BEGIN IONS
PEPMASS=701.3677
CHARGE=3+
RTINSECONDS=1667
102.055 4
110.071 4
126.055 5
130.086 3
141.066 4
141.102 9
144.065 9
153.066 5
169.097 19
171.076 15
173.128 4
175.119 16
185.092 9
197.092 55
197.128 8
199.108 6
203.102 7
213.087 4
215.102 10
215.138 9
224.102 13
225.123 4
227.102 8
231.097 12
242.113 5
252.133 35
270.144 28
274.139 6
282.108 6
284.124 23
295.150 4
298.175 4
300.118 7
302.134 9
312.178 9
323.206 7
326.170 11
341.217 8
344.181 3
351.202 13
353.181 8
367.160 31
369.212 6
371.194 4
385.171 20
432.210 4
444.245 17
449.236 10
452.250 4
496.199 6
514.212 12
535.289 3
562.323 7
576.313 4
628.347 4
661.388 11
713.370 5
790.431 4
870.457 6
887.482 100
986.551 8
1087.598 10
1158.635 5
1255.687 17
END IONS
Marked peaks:
| m/z | ion |
|---|---|
| 102.055 | E immonium |
| 110.071 | H immonium |
| 141.102 | internal-PA-28 |
| 144.065 | b1 |
| 169.097 | internal-PA |
| 175.119 | y1 |
| 185.092 | internal-TT-18 |
| 197.092 | b2-18 |
| 197.128 | internal-VP |
| 199.108 | internal-TP |
| 203.102 | internal-TT |
| 213.087 | internal-TE-18 |
| 215.102 | b2 |
| 215.138 | internal-IT |
| 225.123 | y3^2 |
| 227.102 | internal-PE |
| 231.097 | internal-TE |
| 252.133 | internal-TPA-18 |
| 270.144 | internal-TPA |
| 274.139 | a3 |
| 284.124 | b3-18 |
| 295.150 | y2-17 |
| 298.175 | internal-TVP |
| 302.134 | b3 |
| 312.178 | y2 |
| 326.170 | internal-VPE |
| 344.181 | internal-TEI |
| 369.212 | internal-PATV |
| 371.194 | internal-TTPA |
| 385.171 | b4-18 |
| 432.210 | y3-17 |
| 444.245 | y7^2 |
| 449.236 | y3 |
| 514.212 | b5-18 |
| 562.323 | y4 |
| 576.313 | internal-PEVIH |
| 628.347 | y11^2 |
| 661.388 | y5 |
| 713.370 | internal-PEVIHH |
| 790.431 | y6 |
| 870.457 | y7-17 |
| 887.482 | y7 |
| 986.551 | y8 |
| 1087.598 | y9 |
| 1158.635 | y10 |
| 1255.687 | y11 |
Proposed sequence: [Acetyl]-TASTEITTPATVPEVIHHR - high
Elemental formula: C91H148N26O31; Monoisotopic mass: 2101.0804 Da; Protein: Cytochrome c oxidase subunit 1 (ctaDI, B0JGB1); Residues: 2-20; Taxon: Microcystis aeruginosa; Observed mass: 2101.081 Da; Residues the ladder does not order: T4-T8

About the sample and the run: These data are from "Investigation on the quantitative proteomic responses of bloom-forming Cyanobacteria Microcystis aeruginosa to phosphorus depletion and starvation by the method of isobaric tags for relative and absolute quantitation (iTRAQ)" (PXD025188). The biological source of the sample is Microcystis aeruginosa. Sample details: strain: FACHB-905; material: cells; medium: BG-11 with varied phosphorus; time: 7 days; mixed conditions: phosphorus 5.4 mg/L (2 replicates), 0.054 mg/L (3 replicates), 0 mg/L (3 replicates); fraction: SCX fraction 10. The peptides come from proteins digested with trypsin. Which instrument and fragmentation? Q Exactive HF and HCD.